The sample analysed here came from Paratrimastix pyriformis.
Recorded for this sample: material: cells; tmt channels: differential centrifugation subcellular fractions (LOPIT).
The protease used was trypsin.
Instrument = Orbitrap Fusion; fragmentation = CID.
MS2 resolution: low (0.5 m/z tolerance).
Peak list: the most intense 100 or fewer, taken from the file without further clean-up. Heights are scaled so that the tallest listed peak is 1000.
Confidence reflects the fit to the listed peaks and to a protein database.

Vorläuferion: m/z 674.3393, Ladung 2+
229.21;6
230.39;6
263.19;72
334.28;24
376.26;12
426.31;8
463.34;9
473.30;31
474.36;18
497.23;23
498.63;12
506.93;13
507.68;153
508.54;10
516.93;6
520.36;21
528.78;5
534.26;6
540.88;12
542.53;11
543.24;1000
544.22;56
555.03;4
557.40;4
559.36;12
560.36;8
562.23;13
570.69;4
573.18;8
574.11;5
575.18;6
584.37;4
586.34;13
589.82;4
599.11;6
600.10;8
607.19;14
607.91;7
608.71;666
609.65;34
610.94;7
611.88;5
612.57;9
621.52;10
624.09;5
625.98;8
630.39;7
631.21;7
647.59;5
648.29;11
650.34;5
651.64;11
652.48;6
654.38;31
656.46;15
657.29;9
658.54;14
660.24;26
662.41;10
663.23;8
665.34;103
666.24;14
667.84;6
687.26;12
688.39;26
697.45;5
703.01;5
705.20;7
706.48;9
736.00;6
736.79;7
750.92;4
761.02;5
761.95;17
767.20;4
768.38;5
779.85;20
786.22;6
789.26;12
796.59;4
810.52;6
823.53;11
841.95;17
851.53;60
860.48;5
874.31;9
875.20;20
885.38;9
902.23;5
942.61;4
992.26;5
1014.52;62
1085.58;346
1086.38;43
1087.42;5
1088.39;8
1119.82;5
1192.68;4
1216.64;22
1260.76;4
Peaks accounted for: y2 (263.19), y3 (334.28), y4 (497.23), y5 (660.24), parent-H2O++ (665.34), b4 (688.39), b5 (851.53), b6 (1014.52), b7 (1085.58), b7 13C (1086.38), b8 (1216.64)
Candidate: (+229.16)-SEIEYYAML, probability 99%
Mods: a TMT 6/10/11-plex tag on the N-terminus
Molecular formula: C59[13C]4H95N10[15N]O19S
Calculated monoisotopic mass: 1346.6631 Da
Precursor error: +0.7 ppm
Intensity explained: 23%
Cleavages seen: 5 of 8
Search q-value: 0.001
Protein: 60S ribosomal protein L30 (PAPYR_9459, A0ABQ8UCE6)
Species: Paratrimastix pyriformis
Measured neutral mass: 1346.664 Da
Termini: one end was not made by the enzyme
Order not fixed by the main ion series: S1-E4